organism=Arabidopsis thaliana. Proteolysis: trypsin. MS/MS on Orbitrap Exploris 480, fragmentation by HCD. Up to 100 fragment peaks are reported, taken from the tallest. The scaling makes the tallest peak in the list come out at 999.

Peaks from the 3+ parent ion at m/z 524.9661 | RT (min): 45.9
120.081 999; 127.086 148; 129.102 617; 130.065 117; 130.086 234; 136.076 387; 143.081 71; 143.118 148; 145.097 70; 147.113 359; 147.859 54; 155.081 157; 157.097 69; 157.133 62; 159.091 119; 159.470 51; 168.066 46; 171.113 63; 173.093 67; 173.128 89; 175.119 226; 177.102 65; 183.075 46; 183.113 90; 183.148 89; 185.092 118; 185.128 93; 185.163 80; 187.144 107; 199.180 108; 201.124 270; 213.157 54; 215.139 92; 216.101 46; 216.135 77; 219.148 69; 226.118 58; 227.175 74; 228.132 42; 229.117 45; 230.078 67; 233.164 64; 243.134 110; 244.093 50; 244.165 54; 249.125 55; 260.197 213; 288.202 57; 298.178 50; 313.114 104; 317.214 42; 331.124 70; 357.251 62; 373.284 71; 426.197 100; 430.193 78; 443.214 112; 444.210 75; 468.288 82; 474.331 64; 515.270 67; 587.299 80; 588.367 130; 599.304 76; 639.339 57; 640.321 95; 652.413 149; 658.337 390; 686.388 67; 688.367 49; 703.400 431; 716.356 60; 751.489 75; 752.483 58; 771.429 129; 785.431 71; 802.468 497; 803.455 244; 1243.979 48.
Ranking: {"SKLEEAIVDNTLLK": "99%"}
Modified residues: none
Calculated monoisotopic mass: 1571.8770 Da
Matched intensity: 40%
Bonds covered: 10 of 13
Fragment annotation: 129.10 is y(1)-H2O, 130.09 is y(1)-NH3, 147.11 is y(1), 187.14 is y(3)(2+), 216.14 is b(2), 260.20 is y(2), 313.11 is DNT-H2O internal, 331.12 is DNT internal, 373.28 is y(3), 430.19 is VDNT internal, 443.21 is LEEA internal, 444.21 is DNTL internal, 474.33 is y(4), 587.30 is b(5), 588.37 is y(5), 640.32 is b(6)-H2O, 658.34 is b(6), 703.40 is y(6), 771.43 is b(7), 785.43 is y(7)-NH3, 802.47 is y(7)